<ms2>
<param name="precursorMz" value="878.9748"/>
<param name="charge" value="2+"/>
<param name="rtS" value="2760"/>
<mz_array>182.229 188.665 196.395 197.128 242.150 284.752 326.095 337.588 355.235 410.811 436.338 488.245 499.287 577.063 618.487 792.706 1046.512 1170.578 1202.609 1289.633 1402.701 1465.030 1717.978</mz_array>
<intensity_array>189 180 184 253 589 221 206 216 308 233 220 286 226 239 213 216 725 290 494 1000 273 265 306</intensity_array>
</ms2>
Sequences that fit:
  AGLIISGVGVTLGDEEAR 90%
PTMs: none; Error: -0.9 ppm; Backbone bonds with an ion: 5 of 17; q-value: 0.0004; Source protein: Sigma-54-dependent transcriptional regulator (CT0108, Q8KG60); Residues: 338-355; Taxon: Chlorobaculum tepidum; Order not shown by the fragments: A1-L3, G7-V8, G9-R18
Peak labels:
b3+: 242.150
b4+: 355.235
y10+: 1046.512
y12+: 1202.609
y13+: 1289.633

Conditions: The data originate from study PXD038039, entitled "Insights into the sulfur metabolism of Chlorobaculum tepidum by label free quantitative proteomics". The sample analysed here came from Chlorobaculum tepidum TLS. Protease used: trypsin. Peptides were fragmented with HCD.